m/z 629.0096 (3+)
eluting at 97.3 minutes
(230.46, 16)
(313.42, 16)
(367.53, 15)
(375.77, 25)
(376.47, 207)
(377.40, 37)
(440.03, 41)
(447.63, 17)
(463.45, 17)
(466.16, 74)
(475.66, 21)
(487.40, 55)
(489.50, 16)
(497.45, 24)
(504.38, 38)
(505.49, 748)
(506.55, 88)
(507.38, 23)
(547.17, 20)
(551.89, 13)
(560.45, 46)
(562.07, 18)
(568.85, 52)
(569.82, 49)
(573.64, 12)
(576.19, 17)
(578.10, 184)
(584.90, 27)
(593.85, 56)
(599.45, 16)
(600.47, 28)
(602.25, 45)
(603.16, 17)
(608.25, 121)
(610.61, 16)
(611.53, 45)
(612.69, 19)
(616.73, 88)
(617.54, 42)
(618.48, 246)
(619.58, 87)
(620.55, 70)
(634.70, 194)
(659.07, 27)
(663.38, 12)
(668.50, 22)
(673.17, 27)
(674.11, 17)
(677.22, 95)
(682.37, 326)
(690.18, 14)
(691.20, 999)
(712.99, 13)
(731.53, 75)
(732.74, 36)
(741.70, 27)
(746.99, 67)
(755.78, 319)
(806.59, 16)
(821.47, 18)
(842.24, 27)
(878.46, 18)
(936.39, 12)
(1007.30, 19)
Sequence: K(+229.16)SFNDDAM(+15.99)LIEK(+229.16) (favoured); alternatively (+229.16)-KSFNDDAM(+15.99)LIEK(+229.16) (outside chance)
Same sequence; the site is what is uncertain.
From protein: Methylcrotonoyl-CoA carboxylase subunit alpha, mitochondrial (Mccc1, Q99MR8) | Location: 233-244 | Precursor neutral mass: 1884.007 Da
Identified fragments, taking the likeliest candidate:
376.47,y1
377.40,y1 isotope
440.03,y5²⁺
475.66,y6²⁺
487.40,y2-H2O
504.38,b7²⁺
505.49,y2
506.55,y2 isotope
578.10,b8²⁺
600.47,y3-H2O
618.48,y3
619.58,y3 isotope
634.70,b9²⁺
691.20,b10²⁺
731.53,y4
755.78,b11²⁺

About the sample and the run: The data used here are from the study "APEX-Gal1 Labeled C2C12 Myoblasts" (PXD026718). The sample under study is from Mus musculus. Proteolysis: trypsin. Recorded with CID fragmentation (instrument: Orbitrap Fusion). Fragments were measured at unit resolution, so match them within 0.5 m/z.